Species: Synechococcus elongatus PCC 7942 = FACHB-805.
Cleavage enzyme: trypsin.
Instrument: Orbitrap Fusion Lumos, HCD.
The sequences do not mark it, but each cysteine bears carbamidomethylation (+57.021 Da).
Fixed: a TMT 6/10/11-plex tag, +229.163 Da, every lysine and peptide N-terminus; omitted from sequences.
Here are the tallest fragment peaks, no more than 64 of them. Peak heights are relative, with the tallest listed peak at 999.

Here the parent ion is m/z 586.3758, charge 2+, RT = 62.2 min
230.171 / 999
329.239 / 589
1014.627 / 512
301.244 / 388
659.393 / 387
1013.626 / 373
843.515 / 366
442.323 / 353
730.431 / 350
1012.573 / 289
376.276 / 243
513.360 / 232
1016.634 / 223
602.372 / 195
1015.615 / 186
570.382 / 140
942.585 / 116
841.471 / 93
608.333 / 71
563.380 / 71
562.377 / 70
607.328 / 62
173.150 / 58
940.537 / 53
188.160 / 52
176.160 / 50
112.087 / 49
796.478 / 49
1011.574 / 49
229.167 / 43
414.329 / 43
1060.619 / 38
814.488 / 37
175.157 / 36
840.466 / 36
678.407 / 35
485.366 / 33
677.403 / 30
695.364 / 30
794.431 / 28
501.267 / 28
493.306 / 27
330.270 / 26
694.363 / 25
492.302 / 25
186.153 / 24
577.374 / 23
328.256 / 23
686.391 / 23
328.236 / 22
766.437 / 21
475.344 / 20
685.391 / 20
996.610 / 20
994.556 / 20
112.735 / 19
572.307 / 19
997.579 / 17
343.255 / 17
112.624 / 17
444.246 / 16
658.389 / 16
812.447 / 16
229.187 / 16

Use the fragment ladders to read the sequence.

Precursor neutral mass is 1170.737 Da (m/z 586.3758, charge state 2+).

y series, C-terminal residue first, counted from water plus a proton (19.018):
y1 376.276: +357.258 = K(+229.16)
y3 602.372: +226.096 = a gap (could be E + P, in either order)
y4 659.393: +57.021 = G
y5 730.431: +71.038 = A
y6 843.515: +113.084 = L/I
Taking the last y ion from MH+ leaves 328.23 = V with the terminal +229.16

b series, read from the N-terminus, beginning at a proton (1.007):
b1 329.239: +328.232 = V with the terminal +229.16
b2 442.323: +113.084 = L/I
b3 513.360: +71.037 = A
b4 570.382: +57.022 = G
b6 796.478: +226.096 = a gap (could be E + P, in either order)
Subtracting water and the last b ion from MH+: 357.26 = K(+229.16)

Sequence with mass gaps: VLAG[gap 226.096]K. I and L are not distinguished.

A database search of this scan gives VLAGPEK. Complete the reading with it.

PE weighs 226.095, for the gap of 226.096.
The peptide's calculated mass is 1170.738 Da.

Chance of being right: 99%
Ion assignments: 230.17 [tag ion], 301.24 [a1], 329.24 [b1], 376.28 [y1], 414.33 [a2], 442.32 [b2], 485.37 [a3], 513.36 [b3], 570.38 [b4], 577.37 [parent-18^2], 602.37 [y3], 659.39 [y4], 730.43 [y5], 796.48 [b6], 843.52 [y6]